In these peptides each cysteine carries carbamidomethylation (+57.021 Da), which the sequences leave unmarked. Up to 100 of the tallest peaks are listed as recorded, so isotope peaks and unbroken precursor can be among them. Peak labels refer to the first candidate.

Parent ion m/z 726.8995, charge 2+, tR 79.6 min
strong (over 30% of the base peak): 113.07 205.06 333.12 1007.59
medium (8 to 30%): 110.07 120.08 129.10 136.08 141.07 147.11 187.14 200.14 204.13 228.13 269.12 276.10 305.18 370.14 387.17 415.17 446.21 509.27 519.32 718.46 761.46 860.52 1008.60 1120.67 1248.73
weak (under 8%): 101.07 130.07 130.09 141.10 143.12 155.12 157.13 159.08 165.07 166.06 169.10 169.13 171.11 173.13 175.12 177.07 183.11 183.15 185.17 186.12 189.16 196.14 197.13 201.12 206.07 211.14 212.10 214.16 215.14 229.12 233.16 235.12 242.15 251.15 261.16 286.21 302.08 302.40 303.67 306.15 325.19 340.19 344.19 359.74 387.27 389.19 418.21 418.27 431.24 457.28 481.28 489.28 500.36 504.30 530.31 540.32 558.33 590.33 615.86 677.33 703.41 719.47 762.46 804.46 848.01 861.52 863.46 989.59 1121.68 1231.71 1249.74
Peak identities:
ion	m/z
y1	147.11
y2	204.13
y3	305.18
y4	418.27
y5	519.32
y6	761.46
y7	860.52
y8	1007.59
y8^2+	504.30
y9	1120.67
y10	1248.73
b2	205.06
b3	333.12
b4	446.21
y1-18	129.10
y1-17	130.09
y2-18	186.12
y10-17	1231.71
y10-18^2+	615.86
b2-64	141.07
b3-64	269.12
a2	177.07
a4	418.21
internal TG	159.08
internal TL-28	187.14
internal TL-18	197.13
internal QI-28	214.16
internal TL	215.14
internal IF-28	233.16
internal QI	242.15
internal IF	261.16
internal M(ox)Q	276.10
internal K(gg)T	344.19
internal M(ox)QI	389.19
internal K(gg)TL	457.28
internal FVK(gg)	489.28
internal K(gg)TLT	558.33
internal FVK(gg)T	590.33
imm. Q	101.07
imm. F	120.08
b2 M+1	206.07
y6 M+1	762.46
y7 M+1	861.52
y8 M+1	1008.60
y9 M+1	1121.68
y10 M+1	1249.74
Top candidate: GM(ox)QIFVK(gg)TLTGK
Probability correct: 0.99
Molecular formula: C64H109N17O19S; Precursor mass error: +2.6 ppm; Backbone bonds with an ion: 10 of 11; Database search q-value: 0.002; Order not fixed by the main ion series: G1-M2

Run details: Species of origin: Homo sapiens. The proteins were cleaved with trypsin. Setup: Q Exactive, HCD.